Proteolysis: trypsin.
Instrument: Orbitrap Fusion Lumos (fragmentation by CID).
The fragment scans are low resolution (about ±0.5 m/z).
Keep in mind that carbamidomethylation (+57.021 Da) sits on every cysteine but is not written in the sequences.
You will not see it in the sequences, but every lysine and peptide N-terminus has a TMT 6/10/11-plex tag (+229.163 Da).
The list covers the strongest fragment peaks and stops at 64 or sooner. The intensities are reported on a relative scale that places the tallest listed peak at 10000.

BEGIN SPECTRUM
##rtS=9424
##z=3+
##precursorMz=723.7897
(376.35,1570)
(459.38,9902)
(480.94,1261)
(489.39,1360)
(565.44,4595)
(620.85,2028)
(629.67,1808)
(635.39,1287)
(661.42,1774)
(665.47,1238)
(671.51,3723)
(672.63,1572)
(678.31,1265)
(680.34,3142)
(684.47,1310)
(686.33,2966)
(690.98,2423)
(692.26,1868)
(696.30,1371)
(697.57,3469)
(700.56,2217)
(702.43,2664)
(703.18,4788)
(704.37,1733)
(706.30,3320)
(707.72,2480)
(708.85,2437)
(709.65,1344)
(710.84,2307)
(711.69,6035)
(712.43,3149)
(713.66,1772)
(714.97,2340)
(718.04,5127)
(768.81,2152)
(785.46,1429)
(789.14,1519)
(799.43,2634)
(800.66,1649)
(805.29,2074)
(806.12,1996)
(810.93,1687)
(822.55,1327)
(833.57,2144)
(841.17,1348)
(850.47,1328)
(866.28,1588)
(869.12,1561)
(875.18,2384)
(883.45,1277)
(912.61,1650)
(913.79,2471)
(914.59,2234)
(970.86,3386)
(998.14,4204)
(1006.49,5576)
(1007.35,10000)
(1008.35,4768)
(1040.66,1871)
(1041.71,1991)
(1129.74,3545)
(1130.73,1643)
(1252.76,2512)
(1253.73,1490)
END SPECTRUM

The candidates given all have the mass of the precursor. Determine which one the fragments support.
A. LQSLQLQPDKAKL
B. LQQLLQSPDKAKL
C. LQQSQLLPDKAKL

Select A (LQSLQLQPDKAKL).

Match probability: 99%
Peaks accounted for: 459.38 [y4^2]; 489.39 [y2]; 565.44 [y6^2]; 629.67 [y7^2]; 671.51 [b4]; 672.63 [b4 13C]; 680.34 [b12^3]; 686.33 [y8^2]; 718.04 [precursor-18^3]; 799.43 [b5]; 841.17 [b11^2 or y11-18^2]; 850.47 [y11^2]; 912.61 [b6]; 1040.66 [b7]; 1129.74 [y6]; 1130.73 [y6 13C]; 1252.76 [b9]; 1253.73 [b9 13C]